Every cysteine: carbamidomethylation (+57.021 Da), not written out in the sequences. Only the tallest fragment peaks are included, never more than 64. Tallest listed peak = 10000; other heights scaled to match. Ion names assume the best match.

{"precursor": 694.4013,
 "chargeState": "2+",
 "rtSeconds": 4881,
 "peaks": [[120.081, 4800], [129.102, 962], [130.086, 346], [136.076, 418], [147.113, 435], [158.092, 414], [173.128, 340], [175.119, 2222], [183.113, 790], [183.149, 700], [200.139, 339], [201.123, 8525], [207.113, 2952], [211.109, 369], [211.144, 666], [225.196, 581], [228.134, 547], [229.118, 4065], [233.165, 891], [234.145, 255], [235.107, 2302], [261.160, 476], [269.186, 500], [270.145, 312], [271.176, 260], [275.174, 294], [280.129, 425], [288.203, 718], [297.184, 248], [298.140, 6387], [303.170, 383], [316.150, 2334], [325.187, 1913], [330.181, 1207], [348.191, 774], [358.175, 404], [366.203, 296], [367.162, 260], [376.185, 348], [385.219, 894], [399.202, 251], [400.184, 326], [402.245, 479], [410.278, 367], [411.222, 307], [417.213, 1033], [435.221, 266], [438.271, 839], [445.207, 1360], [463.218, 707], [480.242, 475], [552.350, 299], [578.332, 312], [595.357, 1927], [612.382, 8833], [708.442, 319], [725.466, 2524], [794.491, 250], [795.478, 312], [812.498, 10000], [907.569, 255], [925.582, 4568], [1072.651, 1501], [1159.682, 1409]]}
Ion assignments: 175.119 [y1 +R] | 288.203 [y2 +L] | 402.245 [y3 +N] | 612.382 [y5 +PL] | 725.466 [y6 +L] | 812.498 [y7 +S] | 925.582 [y8 +L] | 1072.651 [y9 +F] | 1159.682 [y10 +S] | 229.118 [b2 +DL] | 316.150 [b3 +S] | 463.218 [b4 +F] | 158.092 [y1-NH3] | 271.176 [y2-NH3] | 385.219 [y3-NH3] | 595.357 [y5-NH3] | 708.442 [y6-NH3] | 794.491 [y7-H2O] | 795.478 [y7-NH3] | 907.569 [y8-H2O] | 211.109 [b2-H2O] | 298.140 [b3-H2O] | 445.207 [b4-H2O] | 201.123 [a2] | 435.221 [a4] | 183.149 [internal LP-CO] | 200.139 [internal LN-CO] | 207.113 [internal SF-CO] | 211.144 [internal LP] | 228.134 [internal LN] | 233.165 [internal FL-CO] | 235.107 [internal SF] | 261.160 [internal FL] | 325.187 [internal PLN] | 330.181 [internal LSF-H2O] | 348.191 [internal LSF] | 438.271 [internal LPLN] | 120.081 [imm. F]
Assignment: DLSFLSLPLNLR
Estimated probability: 0.99
PTMs: none; Precursor error: +0.7 ppm; Intensity explained: 88%; Backbone bonds with an ion: 9 of 11; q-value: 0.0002; Precursor neutral mass: 1386.788 Da

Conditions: The sample was obtained from Treponema denticola ATCC 35405. Sample conditions: strain: ATCC 35405. Protease used: trypsin. Measured on Q Exactive.